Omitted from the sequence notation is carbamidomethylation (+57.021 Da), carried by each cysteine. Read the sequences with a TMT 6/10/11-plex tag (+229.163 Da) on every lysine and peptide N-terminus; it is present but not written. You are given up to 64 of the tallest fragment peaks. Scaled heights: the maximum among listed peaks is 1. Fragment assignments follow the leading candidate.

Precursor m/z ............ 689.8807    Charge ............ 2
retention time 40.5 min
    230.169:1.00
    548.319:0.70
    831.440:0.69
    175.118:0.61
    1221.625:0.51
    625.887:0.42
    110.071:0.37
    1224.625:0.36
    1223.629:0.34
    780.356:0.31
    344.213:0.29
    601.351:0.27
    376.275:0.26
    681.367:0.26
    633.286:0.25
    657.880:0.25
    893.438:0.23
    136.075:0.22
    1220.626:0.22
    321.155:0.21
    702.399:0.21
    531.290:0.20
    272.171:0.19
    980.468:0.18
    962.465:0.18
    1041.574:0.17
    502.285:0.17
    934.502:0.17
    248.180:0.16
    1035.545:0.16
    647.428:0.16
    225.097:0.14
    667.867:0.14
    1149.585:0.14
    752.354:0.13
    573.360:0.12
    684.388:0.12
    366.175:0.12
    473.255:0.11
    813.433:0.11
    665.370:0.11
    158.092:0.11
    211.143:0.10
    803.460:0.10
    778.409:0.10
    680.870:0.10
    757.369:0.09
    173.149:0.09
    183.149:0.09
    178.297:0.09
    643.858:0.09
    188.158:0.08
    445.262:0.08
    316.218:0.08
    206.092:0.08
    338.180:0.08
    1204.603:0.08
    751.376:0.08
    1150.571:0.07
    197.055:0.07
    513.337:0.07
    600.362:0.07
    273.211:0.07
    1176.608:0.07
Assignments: 136.075 is Imm-Y, 158.092 is y1-NH3, 175.118 is y1, 230.169 is whole tag, 316.218 is a1, 321.155 is y2-NH3, 338.180 is y2, 344.213 is b1, 445.262 is b2, 502.285 is b3, 531.290 is y4-NH3, 548.319 is y4, 573.360 is a4, 601.351 is b4, 680.870 is p-H2O++, 681.367 is p-NH3++, 684.388 is b5-H2O, 702.399 is b5, 778.409 is y6, 813.433 is b6-H2O, 831.440 is b6, 934.502 is y8, 1035.545 is y9, 1041.574 is b8
Assignment: NTGVTEPLYR, very strong
Modified residues: only the fixed ones
Molecular formula: C58[13C]4H100N15[15N]O19
Theoretical neutral mass: 1377.7455 Da
Protein match: Meiosis regulator and mRNA stability factor 1 (Marf1, Q8BJ34)
Position in protein: 690-699

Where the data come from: Organisms in this study: Homo sapiens and Mus musculus. The sample: method: TMT isobaric labelling, high pH reversed-phase fractionation, nanoLC-MS/MS DDA; fraction: fraction 7. For digestion, trypsin was used. Spectra were acquired by HCD fragmentation.